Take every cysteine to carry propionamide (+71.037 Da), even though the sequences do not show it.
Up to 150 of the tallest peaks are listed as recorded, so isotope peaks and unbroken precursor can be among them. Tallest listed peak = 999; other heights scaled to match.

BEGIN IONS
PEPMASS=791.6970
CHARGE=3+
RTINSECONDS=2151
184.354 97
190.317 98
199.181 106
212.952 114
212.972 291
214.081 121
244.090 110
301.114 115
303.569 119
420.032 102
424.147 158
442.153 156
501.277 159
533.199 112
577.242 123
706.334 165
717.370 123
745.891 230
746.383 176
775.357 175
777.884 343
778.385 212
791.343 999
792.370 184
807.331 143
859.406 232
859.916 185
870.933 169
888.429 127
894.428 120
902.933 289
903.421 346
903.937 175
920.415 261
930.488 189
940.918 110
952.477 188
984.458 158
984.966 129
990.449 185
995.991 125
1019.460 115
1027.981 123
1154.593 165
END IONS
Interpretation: SGSSSYSYGPM(ox)VSHTSVTNVGPR [0.90]
Modified residues: oxidation on M11
Calculated mass: 2372.0703 Da
Precursor mass error: -0.5 ppm
Explained intensity: 35%
Cleavages seen: 7 of 22
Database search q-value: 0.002
Residues whose order the peaks leave open: S1-S4, G9-V12, S13-H14, T15-R23
Annotation:
214.081 b3-18
301.114 b4-18
745.891 y15-64^2
777.884 y15^2
778.385 y15^2 M+1
807.331 b16-18^2
859.406 y16^2
870.933 y17-64^2
894.428 y17-17^2
902.933 y17^2
930.488 y9
984.458 y18^2
984.966 y18^2 M+1
1019.460 y19-17^2
1027.981 y19^2
1154.593 y11

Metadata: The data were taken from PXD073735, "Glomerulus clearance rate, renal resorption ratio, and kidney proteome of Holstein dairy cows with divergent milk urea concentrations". Sample: Bos taurus. Experimental condition: strain: German Holstein; material: kidney cortex and medulla; medium: total mixed ration, 15% crude protein. Enzymatic digestion was performed using trypsin. What were the spectra measured on? Q Exactive HF.